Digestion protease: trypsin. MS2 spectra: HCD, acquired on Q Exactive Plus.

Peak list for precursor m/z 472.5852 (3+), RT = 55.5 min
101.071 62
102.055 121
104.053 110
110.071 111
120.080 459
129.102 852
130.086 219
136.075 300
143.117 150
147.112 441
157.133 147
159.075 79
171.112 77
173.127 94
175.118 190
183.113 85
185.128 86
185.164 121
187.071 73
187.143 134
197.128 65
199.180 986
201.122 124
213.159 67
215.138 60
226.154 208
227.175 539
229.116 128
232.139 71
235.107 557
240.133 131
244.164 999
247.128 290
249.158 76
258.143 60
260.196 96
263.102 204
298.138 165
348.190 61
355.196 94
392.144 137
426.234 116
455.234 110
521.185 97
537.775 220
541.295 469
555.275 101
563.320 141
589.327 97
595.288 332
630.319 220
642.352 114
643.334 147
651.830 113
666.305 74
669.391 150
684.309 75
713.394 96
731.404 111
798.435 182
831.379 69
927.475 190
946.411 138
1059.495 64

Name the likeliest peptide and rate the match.
ILN(+0.98)FEEKPAEPK
Certainty: confident

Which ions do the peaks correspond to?
y1 = 147.112; y2 = 244.164; y5 = 541.295; y6 = 669.391; y7 = 798.435; y8 = 927.475; y9(2+) = 537.775; y10(2+) = 595.288; y11(2+) = 651.830; b2 = 227.175; y1-18 = 129.102; y1-17 = 130.086; y2-18 = 226.154; y3-18 = 355.196; y4-18 = 426.234; y8-18(2+) = 455.234; a2 = 199.180; internal LN(+0.98)-28 = 201.122; internal LN(+0.98) = 229.116; internal N(+0.98)F-28 = 235.107; internal EK-18 = 240.133; internal EK = 258.143; internal N(+0.98)F = 263.102; internal PAE = 298.138; internal N(+0.98)FE = 392.144; internal N(+0.98)FEE = 521.185; Imm-E = 102.055; Imm-F = 120.080

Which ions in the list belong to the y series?
y1, y2, y5, y6, y7, y8, y9, y10 and y11.

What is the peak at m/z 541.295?
The m/z 541.295 peak is y5, meaning the last 5 residues (PAEPK), charge 1+.

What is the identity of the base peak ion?
The peak at m/z 244.164 is assigned to y2, which represents the last 2 residues (PK), charge 1+.

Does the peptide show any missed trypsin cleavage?
None.